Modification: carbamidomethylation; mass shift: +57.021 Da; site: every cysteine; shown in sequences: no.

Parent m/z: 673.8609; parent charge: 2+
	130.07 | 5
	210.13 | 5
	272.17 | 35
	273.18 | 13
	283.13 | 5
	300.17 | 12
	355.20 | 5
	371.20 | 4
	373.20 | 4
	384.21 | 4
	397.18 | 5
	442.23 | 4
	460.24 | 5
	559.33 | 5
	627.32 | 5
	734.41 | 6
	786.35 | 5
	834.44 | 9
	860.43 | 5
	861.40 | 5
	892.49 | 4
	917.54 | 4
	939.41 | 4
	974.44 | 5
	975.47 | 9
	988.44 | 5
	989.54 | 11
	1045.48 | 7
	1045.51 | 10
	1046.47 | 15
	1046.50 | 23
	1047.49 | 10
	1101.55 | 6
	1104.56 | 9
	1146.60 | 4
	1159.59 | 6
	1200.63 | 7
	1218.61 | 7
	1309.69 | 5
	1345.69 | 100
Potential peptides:
1. KNDPEWFAIVK (0.90)
Chemical formula: C64H95N15O17 | Matched intensity: 12% | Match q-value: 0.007 | From protein: Amino acid ABC transporter substrate-binding protein (YA0595_06420, A0AAW4DWC3) | Position in protein: 234-244
Peaks accounted for:
989.54  y8
1104.56  y9
1218.61  y10
1200.63  b10
1101.55  b9
988.44  b8
892.49  y7

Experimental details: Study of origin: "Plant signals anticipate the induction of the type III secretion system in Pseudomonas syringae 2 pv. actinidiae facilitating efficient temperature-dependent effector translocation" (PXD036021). Taxonomy: Pseudomonas syringae. Digestion protease: trypsin. MS used: TripleTOF 5600.